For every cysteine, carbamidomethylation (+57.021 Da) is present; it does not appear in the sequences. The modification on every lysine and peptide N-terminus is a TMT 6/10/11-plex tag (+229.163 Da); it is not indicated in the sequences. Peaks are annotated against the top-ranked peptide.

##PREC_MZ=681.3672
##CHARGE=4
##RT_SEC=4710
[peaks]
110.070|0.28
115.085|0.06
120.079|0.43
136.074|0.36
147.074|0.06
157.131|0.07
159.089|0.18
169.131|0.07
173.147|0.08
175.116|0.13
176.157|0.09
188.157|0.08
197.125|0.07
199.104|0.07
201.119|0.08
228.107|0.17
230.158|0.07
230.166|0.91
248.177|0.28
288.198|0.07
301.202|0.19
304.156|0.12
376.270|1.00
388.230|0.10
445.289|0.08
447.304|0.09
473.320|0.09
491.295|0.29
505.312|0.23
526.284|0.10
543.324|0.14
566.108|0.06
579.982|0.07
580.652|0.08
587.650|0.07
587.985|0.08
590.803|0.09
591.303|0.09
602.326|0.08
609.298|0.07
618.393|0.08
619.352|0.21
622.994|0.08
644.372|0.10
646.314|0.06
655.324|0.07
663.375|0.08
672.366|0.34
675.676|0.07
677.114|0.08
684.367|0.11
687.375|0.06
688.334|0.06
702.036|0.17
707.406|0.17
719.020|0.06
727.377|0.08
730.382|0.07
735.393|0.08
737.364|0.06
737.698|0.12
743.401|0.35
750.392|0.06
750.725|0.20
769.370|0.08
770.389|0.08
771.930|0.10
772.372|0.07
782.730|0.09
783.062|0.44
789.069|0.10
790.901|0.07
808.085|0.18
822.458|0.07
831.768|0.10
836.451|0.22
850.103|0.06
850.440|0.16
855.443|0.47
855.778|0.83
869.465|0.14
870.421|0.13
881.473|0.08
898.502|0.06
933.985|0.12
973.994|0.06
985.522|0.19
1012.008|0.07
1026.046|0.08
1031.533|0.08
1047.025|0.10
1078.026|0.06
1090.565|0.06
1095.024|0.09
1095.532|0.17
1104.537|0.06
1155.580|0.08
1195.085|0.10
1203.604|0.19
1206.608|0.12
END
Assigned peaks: 120.079 -> imm(F) | 230.166 -> tag ion | 301.202 -> b1 | 376.270 -> y1 | 388.230 -> y4^2 | 491.295 -> y2 | 526.284 -> y6^2 | 543.324 -> b3 | 579.982 -> y10^3 | 590.803 -> y7^2 | 591.303 -> y7^2 13C | 602.326 -> y3-NH3 | 619.352 -> y3 | 622.994 -> y11^3 | 644.372 -> a4 | 646.314 -> y8-H2O^2 | 655.324 -> y8^2 | 672.366 -> b4 | 677.114 -> p-NH3^4 | 684.367 -> y13^3 | 687.375 -> internal-EAKE | 702.036 -> b14^3 | 707.406 -> b9^2 | 727.377 -> y14^3 | 743.401 -> b5 | 770.389 -> y15^3 | 771.930 -> b10^2 | 783.062 -> b16^3 | 808.085 -> y16^3 | 836.451 -> b11^2 | 869.465 -> y10^2 | 933.985 -> y11^2 | 985.522 -> b7 | 1026.046 -> y13^2 | 1090.565 -> y14^2
ID: ALEEALEAKEEFERQN[+0.9840]K
Confidence: 99%
Modified residues: deamidation on N16 | Molecular formula: C111[13C]12H199N26[15N]3O39 | Calculated mass: 2721.4794 Da | Mass error: -14.6 ppm | Bond coverage: 14 of 16 | Taxon: Mus musculus | Observed mass: 2721.440 Da | Order not fixed by the main ion series: A8-K9, F12-E13

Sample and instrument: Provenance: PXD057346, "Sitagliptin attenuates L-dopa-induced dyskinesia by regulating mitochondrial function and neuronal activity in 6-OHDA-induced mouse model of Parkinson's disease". Sample: Mus musculus. Recorded for this sample: run type: fraction series; material: striatum; mixed conditions: vehicle + L-dopa and sitagliptin + L-dopa; fraction: fraction 11. Cleaved with trypsin. Mass spectrometer Orbitrap Exploris 240, fragmentation HCD.